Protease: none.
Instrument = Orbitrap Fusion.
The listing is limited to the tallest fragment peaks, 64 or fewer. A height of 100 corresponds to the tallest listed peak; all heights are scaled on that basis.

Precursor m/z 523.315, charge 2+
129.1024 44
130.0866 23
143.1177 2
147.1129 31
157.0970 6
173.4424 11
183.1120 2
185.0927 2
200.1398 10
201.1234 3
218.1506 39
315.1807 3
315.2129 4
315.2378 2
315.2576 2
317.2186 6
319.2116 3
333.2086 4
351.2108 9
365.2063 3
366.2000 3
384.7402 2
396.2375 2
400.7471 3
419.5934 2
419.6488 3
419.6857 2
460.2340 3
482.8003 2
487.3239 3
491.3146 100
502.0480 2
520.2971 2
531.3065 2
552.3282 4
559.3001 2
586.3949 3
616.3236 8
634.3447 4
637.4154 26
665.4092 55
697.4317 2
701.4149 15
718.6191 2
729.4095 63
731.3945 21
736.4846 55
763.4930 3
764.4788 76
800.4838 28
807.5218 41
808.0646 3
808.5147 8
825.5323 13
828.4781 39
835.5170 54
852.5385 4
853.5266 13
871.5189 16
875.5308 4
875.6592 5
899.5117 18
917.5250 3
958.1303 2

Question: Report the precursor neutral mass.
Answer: 1044.615 Da, from (m/z − 1.00728) × 2.

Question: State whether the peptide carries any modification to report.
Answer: Yes, as follows: oxidation on M3.

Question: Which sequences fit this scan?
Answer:
1) GVM[+15.9949]RVGLVAK (prob. 99%)

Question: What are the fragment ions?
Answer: y1 +K (147.11) | y2 +A (218.15) | y3 +V (317.22) | y5 +GL (487.32) | y6 +V (586.39) | b2 +GV (157.10) | b4 +M[+15.9949]R (460.23) | b5 +V (559.30) | b6 +G (616.32) | b7 +L (729.41) | b7(2+) (365.21) | b8 +V (828.48) | b9 +A (899.51) | y1-17 (130.09) | y2-18 (200.14) | y2-17 (201.12) | y8-64 (825.53) | b4-64 (396.24) | b6-64 (552.33) | b7-64 (665.41) | b8-64 (764.48) | b9-64 (835.52) | a2 (129.10) | a5 (531.31) | a7 (701.41) | a8 (800.48) | a9 (871.52) | precursor-64(2+) (491.31)

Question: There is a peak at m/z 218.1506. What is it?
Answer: Ion: y2. m/z: 218.1506. Corresponds to the last 2 residues (AK), charge 1+.